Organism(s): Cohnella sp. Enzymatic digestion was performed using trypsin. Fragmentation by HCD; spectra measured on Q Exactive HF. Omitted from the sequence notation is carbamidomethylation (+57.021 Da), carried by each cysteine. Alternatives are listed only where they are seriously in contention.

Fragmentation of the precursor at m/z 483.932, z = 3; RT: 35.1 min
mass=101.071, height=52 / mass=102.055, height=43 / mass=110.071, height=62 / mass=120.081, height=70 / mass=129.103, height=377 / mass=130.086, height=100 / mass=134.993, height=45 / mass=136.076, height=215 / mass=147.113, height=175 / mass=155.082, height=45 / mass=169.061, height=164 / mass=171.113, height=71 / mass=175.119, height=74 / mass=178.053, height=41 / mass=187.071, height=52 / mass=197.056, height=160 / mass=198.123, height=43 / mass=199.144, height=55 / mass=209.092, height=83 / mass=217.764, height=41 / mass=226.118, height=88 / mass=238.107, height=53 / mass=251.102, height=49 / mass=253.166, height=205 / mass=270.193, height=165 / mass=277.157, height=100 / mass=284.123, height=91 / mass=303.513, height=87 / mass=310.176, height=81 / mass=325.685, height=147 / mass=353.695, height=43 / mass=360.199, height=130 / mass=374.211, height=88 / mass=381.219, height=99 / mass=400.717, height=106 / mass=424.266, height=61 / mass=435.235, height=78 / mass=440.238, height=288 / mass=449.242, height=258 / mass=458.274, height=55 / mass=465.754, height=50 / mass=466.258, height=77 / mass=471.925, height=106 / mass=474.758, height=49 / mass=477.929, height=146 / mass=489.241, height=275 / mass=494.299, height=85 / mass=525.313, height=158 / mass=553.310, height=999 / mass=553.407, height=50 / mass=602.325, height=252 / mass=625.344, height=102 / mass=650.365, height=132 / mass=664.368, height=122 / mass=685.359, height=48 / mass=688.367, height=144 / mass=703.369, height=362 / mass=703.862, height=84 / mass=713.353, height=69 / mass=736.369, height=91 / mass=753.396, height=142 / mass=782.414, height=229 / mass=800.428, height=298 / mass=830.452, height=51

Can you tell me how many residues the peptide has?
It contains 13 residues.

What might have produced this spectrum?
* LRPGEPPTLENAR (0.99)

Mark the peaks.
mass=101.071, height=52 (?) / mass=102.055, height=43 (immonium E) / mass=110.071, height=62 (?) / mass=120.081, height=70 (?) / mass=129.103, height=377 (?) / mass=130.086, height=100 (?) / mass=134.993, height=45 (?) / mass=136.076, height=215 (?) / mass=147.113, height=175 (?) / mass=155.082, height=45 (internal-PG) / mass=169.061, height=164 (internal-GE-H2O) / mass=171.113, height=71 (?) / mass=175.119, height=74 (y1) / mass=178.053, height=41 (?) / mass=187.071, height=52 (internal-GE) / mass=197.056, height=160 (?) / mass=198.123, height=43 (?) / mass=199.144, height=55 (?) / mass=209.092, height=83 (?) / mass=217.764, height=41 (?) / mass=226.118, height=88 (?) / mass=238.107, height=53 (?) / mass=251.102, height=49 (?) / mass=253.166, height=205 (b2-NH3) / mass=270.193, height=165 (b2) / mass=277.157, height=100 (b5++) / mass=284.123, height=91 (internal-PGE) / mass=303.513, height=87 (?) / mass=310.176, height=81 (?) / mass=325.685, height=147 (b6++) / mass=353.695, height=43 (?) / mass=360.199, height=130 (y3) / mass=374.211, height=88 (b7++) / mass=381.219, height=99 (?) / mass=400.717, height=106 (y7++) / mass=424.266, height=61 (b4) / mass=435.235, height=78 (?) / mass=440.238, height=288 (y8-H2O++) / mass=449.242, height=258 (y8++) / mass=458.274, height=55 (?) / mass=465.754, height=50 (?) / mass=466.258, height=77 (?) / mass=471.925, height=106 (?) / mass=474.758, height=49 (?) / mass=477.929, height=146 (prec-H2O+++) / mass=489.241, height=275 (y4) / mass=494.299, height=85 (?) / mass=525.313, height=158 (a5) / mass=553.310, height=999 (b5) / mass=553.407, height=50 (?) / mass=602.325, height=252 (y5) / mass=625.344, height=102 (?) / mass=650.365, height=132 (b6) / mass=664.368, height=122 (?) / mass=685.359, height=48 (y6-H2O) / mass=688.367, height=144 (?) / mass=703.369, height=362 (y6) / mass=703.862, height=84 (?) / mass=713.353, height=69 (?) / mass=736.369, height=91 (?) / mass=753.396, height=142 (?) / mass=782.414, height=229 (y7-H2O) / mass=800.428, height=298 (y7) / mass=830.452, height=51 (b8-H2O)